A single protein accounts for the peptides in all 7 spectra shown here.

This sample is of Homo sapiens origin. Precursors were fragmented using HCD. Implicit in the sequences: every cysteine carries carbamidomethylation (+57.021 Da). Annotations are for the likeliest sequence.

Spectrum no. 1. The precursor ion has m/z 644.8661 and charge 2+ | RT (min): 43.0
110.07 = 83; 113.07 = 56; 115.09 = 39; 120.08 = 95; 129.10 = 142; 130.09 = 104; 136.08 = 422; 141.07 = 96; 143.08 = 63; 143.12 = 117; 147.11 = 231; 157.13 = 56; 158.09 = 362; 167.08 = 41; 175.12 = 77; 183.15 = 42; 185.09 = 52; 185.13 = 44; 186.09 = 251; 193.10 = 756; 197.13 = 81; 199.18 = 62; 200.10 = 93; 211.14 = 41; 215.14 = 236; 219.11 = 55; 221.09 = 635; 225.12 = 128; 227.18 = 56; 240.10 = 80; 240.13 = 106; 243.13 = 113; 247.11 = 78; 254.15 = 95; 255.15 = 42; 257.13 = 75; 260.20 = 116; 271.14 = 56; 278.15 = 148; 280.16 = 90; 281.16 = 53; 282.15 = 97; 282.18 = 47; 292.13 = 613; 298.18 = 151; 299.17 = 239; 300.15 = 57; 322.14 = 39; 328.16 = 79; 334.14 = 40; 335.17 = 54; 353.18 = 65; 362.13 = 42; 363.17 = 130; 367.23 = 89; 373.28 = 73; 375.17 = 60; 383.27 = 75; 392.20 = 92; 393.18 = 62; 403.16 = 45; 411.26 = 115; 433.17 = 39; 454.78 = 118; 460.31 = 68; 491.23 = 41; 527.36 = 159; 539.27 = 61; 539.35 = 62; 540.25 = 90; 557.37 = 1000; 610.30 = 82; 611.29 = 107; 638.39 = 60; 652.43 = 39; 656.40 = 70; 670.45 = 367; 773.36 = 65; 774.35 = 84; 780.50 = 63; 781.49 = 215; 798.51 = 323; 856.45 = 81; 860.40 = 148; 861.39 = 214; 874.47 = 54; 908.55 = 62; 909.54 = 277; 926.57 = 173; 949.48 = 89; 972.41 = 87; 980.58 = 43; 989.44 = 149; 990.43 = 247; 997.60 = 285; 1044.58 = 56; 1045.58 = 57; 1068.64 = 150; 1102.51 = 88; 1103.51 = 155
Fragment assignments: y1 at 147.11; y2 at 260.20; y3 at 373.28; y4 at 460.31; y5 at 557.37; y6 at 670.45; y7 at 798.51; y8 at 926.57; y9 at 997.60; y10 at 1068.64; b2 at 221.09; b3 at 292.13; b4 at 363.17; b5 at 491.23; y1-H2O at 129.10; y1-NH3 at 130.09; y7-H2O at 780.50; y7-NH3 at 781.49; y8-H2O at 908.55; y8-NH3 at 909.54; y8-H2O++ at 454.78; y9-NH3 at 980.58; a2 at 193.10; a4 at 335.17; internal AA-CO at 115.09; internal AA at 143.08; internal PS-H2O at 167.08; internal LP-CO at 183.15; internal PS at 185.09; internal LL-CO at 199.18; internal AQ at 200.10; internal LP at 211.14; internal LL at 227.18; internal QQ at 257.13; internal AAQ at 271.14; internal LPS-H2O at 280.16; internal LPS at 298.18; internal AQQ at 328.16; internal LPSL at 411.26; imm Y at 136.08
Leading candidate: GYAAQQLPSLLK [99%]

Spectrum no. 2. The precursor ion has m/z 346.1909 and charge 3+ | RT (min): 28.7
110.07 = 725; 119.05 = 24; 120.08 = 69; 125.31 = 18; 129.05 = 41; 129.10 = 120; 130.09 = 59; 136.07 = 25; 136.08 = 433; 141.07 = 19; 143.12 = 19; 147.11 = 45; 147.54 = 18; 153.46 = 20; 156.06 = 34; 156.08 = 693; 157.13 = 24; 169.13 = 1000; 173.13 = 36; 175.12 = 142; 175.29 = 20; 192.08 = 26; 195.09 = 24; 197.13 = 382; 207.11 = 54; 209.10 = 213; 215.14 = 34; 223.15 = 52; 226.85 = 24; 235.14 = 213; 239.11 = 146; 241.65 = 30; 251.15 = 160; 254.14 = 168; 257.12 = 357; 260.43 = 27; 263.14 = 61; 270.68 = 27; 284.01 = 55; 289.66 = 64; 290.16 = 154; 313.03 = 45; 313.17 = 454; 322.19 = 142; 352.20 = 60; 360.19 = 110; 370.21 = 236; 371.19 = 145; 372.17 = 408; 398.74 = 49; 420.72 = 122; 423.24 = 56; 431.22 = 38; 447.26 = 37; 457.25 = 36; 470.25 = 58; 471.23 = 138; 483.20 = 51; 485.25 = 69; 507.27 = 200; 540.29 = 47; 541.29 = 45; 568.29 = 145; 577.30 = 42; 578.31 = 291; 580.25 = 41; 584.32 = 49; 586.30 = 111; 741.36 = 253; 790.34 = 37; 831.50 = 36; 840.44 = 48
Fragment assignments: y1 at 156.08; y2 at 257.12; y3 at 370.21; y4 at 507.27; y4++ at 254.14; y5 at 578.31; y5++ at 289.66; y6 at 741.36; y6++ at 371.19; y7 at 840.44; y7++ at 420.72; y8+++ at 313.17; b2 at 197.13; y2-H2O at 239.11; y3-H2O at 352.20; a2 at 169.13; internal AH at 209.10; internal IT at 215.14; internal HI-CO at 223.15; internal VY-CO at 235.14; internal HI at 251.15; internal VY at 263.14; internal AHI at 322.19; internal PVY at 360.19; internal YAH at 372.17; internal AHIT at 423.24; internal VYAH at 471.23; internal YAHI at 485.25; internal PVYAH at 568.29; imm H at 110.07; imm Y at 136.08
Leading candidate: VPVYAHITH [99%]

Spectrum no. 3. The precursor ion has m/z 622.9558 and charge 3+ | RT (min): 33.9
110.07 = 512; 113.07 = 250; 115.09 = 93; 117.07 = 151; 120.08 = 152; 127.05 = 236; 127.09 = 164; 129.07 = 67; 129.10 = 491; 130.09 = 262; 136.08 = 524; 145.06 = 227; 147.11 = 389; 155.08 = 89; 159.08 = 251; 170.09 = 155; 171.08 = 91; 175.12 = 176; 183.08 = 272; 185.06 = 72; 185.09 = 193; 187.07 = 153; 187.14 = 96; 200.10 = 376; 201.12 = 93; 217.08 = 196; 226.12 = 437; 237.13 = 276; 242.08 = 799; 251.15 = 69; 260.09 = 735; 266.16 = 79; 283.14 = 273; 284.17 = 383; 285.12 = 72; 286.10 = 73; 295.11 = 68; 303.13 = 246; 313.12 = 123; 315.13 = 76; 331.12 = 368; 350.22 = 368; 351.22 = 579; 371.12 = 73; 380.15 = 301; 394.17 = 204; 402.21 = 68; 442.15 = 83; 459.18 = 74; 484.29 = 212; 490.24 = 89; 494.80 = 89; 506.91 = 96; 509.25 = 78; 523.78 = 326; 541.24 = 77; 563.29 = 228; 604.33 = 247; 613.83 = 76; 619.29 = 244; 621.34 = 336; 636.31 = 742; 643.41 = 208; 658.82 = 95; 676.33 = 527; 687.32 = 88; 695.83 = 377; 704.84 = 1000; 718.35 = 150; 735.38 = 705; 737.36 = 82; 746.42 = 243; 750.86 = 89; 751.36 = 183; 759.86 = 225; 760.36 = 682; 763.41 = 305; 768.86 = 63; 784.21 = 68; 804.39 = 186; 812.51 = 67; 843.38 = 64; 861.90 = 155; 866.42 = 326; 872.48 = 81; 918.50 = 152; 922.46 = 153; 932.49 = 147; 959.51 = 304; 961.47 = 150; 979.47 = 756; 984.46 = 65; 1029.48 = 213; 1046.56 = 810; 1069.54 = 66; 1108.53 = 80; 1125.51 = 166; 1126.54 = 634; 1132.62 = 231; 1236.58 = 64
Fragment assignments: y1 at 147.11; y2 at 284.17; y4 at 484.29; y5 at 621.34; y7 at 922.46; y8 at 979.47; y8++ at 490.24; y9 at 1126.54; y11++ at 676.33; y12++ at 704.84; y14++ at 804.39; y15++ at 861.90; b2 at 145.06; b3 at 260.09; b4 at 331.12; b5 at 459.18; y1-H2O at 129.10; y1-NH3 at 130.09; y2-H2O at 266.16; y8-H2O at 961.47; y9-H2O at 1108.53; y10-H2O at 1236.58; y10-NH3++ at 619.29; y12-H2O++ at 695.83; y13-H2O++ at 759.86; y13-NH3++ at 760.36; b2-H2O at 127.05; b3-H2O at 242.08; b4-H2O at 313.12; b5-NH3 at 442.15; a2 at 117.07; a4 at 303.13; internal GP-CO at 127.09; internal GP at 155.08; internal DA-CO at 159.08; internal DA at 187.07; internal AQ at 200.10; internal SL at 201.12; internal PQ at 226.12; internal LH at 251.15; internal QGP at 283.14; internal DAQ at 315.13; imm H at 110.07; imm F at 120.08
Leading candidate: GSDAQGPQFGWDHSLHK [99%]

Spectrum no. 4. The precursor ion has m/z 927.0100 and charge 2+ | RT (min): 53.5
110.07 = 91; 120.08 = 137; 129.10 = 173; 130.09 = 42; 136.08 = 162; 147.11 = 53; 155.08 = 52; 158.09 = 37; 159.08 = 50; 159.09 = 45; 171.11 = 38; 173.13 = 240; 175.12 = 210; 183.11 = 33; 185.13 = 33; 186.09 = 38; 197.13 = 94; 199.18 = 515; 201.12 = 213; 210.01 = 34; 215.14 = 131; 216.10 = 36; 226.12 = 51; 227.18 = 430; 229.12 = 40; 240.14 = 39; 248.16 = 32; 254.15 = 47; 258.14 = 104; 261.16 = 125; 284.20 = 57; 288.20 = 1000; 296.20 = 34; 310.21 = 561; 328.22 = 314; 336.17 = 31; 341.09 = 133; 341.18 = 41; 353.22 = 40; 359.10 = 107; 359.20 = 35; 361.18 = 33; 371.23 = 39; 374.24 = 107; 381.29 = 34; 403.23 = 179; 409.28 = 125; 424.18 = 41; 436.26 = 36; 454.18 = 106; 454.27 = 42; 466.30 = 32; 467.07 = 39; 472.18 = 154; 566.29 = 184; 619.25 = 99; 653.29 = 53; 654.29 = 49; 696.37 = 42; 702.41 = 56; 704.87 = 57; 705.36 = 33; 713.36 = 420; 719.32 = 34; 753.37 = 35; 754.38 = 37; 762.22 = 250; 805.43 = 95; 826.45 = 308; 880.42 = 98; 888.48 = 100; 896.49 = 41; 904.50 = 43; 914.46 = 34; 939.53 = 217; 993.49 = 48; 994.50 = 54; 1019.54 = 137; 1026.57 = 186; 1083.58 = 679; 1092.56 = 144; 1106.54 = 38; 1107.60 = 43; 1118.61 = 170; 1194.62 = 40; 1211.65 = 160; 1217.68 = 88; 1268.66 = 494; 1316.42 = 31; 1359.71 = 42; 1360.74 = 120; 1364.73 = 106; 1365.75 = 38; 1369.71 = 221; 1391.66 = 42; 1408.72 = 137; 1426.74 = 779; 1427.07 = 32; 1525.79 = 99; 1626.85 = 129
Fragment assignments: y1 at 175.12; y2 at 288.20; y3 at 403.23; y4 at 566.29; y5 at 713.36; y6 at 826.45; y7 at 939.53; y8 at 1026.57; y9 at 1083.58; y10 at 1211.65; y11 at 1268.66; y12 at 1369.71; y13 at 1426.74; y14 at 1525.79; y15 at 1626.85; b2 at 227.18; b3 at 328.22; y1-NH3 at 158.09; y10-NH3 at 1194.62; y13-H2O at 1408.72; y13-H2O++ at 704.87; y13-NH3++ at 705.36; b3-H2O at 310.21; b4-H2O at 409.28; b5-H2O at 466.30; b10-H2O at 896.49; a2 at 199.18; internal GT at 159.08; internal TV-CO at 173.13; internal TV-H2O at 183.11; internal GQ at 186.09; internal IT-H2O at 197.13; internal TV at 201.12; internal IT at 215.14; internal GTG at 216.10; internal DI at 229.12; internal TVG-H2O at 240.14; internal TVG at 258.14; internal TVGT at 359.20; internal ITVG at 371.23; imm F at 120.08; imm Y at 136.08
Leading candidate: IITVGTGQGSLLFYDIR [99%]

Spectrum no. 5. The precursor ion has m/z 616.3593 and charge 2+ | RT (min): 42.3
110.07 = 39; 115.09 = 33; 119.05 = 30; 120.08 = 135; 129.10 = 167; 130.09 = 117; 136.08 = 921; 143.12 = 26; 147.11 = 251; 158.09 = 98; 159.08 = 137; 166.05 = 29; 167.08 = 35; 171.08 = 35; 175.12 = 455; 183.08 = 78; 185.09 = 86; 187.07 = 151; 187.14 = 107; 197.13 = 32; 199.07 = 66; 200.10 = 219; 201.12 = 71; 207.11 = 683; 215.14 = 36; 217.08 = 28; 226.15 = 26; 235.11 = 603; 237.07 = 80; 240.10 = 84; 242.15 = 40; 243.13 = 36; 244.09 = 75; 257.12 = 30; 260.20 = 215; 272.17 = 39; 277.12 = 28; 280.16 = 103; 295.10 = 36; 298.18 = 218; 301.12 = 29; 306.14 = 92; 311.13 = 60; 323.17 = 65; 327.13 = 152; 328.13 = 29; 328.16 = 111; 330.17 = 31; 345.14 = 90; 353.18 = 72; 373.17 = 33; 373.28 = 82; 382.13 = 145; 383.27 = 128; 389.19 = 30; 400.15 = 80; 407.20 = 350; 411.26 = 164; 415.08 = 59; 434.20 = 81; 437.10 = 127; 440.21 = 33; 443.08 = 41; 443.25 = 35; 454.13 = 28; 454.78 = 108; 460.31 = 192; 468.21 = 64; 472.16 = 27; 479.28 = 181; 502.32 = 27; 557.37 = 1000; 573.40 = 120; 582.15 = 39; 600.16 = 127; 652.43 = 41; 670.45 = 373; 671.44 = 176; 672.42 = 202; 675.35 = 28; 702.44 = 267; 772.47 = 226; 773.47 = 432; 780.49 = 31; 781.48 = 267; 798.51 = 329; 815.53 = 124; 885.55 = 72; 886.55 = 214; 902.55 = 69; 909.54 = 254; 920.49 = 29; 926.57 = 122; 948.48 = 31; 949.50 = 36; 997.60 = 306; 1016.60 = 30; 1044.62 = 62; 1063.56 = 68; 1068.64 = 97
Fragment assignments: y1 at 147.11; y2 at 260.20; y3 at 373.28; y4 at 460.31; y5 at 557.37; y6 at 670.45; y7 at 798.51; y8 at 926.57; y9 at 997.60; y10 at 1068.64; b2 at 235.11; b3 at 306.14; b4 at 434.20; b6 at 675.35; y1-H2O at 129.10; y1-NH3 at 130.09; y6-H2O at 652.43; y7-H2O at 780.49; y7-NH3 at 781.48; y8-NH3 at 909.54; y8-H2O++ at 454.78; a2 at 207.11; internal PS-H2O at 167.08; internal PS at 185.09; internal AQ at 200.10; internal SL at 201.12; internal QL at 242.15; internal QQ at 257.12; internal LPS-H2O at 280.16; internal LPS at 298.18; internal AQQ at 328.16; internal LPSL at 411.26; imm Y at 136.08
Leading candidate: YAAQQLPSLLK [99%]

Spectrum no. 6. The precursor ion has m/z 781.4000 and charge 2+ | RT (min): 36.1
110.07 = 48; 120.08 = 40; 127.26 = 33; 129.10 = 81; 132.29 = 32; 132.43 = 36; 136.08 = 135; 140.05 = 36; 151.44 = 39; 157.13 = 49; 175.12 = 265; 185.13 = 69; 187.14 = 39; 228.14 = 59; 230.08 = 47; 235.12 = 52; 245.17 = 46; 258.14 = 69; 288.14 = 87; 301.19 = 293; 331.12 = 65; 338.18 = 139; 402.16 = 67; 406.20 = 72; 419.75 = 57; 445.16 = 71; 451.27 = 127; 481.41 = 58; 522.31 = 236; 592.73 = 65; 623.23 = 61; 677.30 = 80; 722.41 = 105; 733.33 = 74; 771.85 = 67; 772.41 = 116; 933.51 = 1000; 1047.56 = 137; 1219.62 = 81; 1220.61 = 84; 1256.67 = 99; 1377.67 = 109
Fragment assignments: y1 at 175.12; y2 at 338.18; y3 at 451.27; y4 at 522.31; y6 at 722.41; y8 at 933.51; y9 at 1047.56; y11 at 1219.62; y13 at 1377.67; b2 at 185.13; a2 at 157.13; precursor-H2O++ at 772.41; internal DN at 230.08; internal TGGD at 331.12; imm Y at 136.08
Leading candidate: LATGGDNPNSLAIYR [99%]

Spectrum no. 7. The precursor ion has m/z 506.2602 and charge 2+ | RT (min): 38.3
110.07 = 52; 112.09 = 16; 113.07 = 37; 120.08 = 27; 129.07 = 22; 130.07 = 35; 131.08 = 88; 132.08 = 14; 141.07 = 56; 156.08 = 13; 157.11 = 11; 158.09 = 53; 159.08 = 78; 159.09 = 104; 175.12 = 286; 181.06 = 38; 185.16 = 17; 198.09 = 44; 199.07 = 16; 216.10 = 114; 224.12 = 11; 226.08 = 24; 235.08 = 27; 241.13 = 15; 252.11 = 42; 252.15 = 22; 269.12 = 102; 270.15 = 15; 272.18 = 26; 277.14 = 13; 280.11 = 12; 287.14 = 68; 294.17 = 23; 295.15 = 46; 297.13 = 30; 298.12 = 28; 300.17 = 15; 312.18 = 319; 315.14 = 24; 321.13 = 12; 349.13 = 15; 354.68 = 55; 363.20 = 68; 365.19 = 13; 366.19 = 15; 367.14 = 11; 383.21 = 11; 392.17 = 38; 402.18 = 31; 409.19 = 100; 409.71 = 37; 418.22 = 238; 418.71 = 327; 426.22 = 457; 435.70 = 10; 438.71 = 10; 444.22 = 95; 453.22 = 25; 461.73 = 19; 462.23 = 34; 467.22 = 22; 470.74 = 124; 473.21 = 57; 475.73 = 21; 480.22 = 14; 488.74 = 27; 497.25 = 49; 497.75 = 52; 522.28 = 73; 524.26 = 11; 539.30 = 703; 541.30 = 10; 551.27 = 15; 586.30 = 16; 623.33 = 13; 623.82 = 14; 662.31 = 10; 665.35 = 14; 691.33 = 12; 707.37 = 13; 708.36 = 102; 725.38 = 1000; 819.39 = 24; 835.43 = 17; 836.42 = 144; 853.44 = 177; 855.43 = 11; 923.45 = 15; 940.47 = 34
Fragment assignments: y1 at 175.12; y2 at 312.18; y3 at 426.22; y4 at 539.30; y4++ at 270.15; y5 at 725.38; y5++ at 363.20; y6 at 853.44; y7 at 940.47; y7++ at 470.74; b2 at 159.08; b3 at 287.14; b4 at 473.21; b5 at 586.30; y1-H2O at 157.11; y1-NH3 at 158.09; y2-H2O at 294.17; y2-NH3 at 295.15; y3-NH3 at 409.19; y4-NH3 at 522.28; y5-NH3 at 708.36; y5-NH3++ at 354.68; y6-NH3 at 836.42; y6-NH3++ at 418.71; y7-NH3 at 923.45; y7-H2O++ at 461.73; b2-H2O at 141.07; b3-H2O at 269.12; b7-H2O at 819.39; a2 at 131.08; precursor-H2O++ at 497.25; precursor-NH3++ at 497.75; internal SQ-H2O at 198.09; internal SQ at 216.10; internal NH at 252.11; internal WL-CO at 272.18; internal WL at 300.17; internal QW at 315.14; internal LNH at 365.19; internal SQW at 402.18; internal WLNH at 551.27; imm H at 110.07; imm R-NH3 at 112.09; imm W at 159.09
Leading candidate: ASQWLNHR [99%]

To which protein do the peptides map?
DDB1- and CUL4-associated factor 12 (DCAF12, Q5T6F0).

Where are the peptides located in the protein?
GSDAQGPQFGWDHSLHK (19-35), GYAAQQLPSLLK (69-80), YAAQQLPSLLK (70-80), ASQWLNHR (94-101), LATGGDNPNSLAIYR (155-169), VPVYAHITH (229-237), IITVGTGQGSLLFYDIR (352-368).

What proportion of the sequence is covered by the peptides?
Residues covered: 78; residues in the protein: 453; coverage: 17%.